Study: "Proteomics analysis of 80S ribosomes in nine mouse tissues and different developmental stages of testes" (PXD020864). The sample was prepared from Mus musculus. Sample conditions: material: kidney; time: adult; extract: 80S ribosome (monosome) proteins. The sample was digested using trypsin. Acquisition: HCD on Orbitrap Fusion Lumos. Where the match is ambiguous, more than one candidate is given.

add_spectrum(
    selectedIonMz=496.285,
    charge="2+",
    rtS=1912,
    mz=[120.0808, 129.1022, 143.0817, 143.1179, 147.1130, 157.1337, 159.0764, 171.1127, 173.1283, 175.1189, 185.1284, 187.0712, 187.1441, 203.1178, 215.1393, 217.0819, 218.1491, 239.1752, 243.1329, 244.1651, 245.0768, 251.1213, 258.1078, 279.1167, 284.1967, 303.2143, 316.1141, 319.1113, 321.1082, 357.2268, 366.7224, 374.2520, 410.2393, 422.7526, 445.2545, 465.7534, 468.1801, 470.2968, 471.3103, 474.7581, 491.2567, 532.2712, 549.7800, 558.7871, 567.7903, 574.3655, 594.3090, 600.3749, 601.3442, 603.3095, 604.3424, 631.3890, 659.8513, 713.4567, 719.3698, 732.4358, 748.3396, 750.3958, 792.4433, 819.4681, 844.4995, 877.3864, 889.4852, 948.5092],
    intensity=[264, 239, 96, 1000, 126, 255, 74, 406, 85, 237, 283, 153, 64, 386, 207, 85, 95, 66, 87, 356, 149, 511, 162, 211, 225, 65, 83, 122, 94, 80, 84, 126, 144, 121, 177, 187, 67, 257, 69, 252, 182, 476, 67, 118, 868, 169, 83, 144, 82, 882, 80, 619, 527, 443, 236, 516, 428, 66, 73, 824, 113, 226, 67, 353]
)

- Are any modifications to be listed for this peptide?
  No.

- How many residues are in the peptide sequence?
  8 residues.

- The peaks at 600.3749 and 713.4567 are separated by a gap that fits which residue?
  The spacing comes out at 113.0818. That corresponds to leucine or isoleucine (L/I), residue mass 113.0841.

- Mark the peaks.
  120.0808 = imm F; 129.1022 = y1-H2O; 147.1130 = y1; 244.1651 = y2; 251.1213 = a2; 279.1167 = b2; 422.7526 = y7(2+); 600.3749 = y5; 713.4567 = y6; 844.4995 = y7

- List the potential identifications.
  FMLEKVPK, probability 99%

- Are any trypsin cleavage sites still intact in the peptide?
  Cleavage was missed after K5, for a total of 1.

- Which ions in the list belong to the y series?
  y1, y2, y5, y6 and y7.

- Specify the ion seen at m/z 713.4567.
  The peak at m/z 713.4567 comes from y6, that is, the last 6 residues (LEKVPK), charge 1+.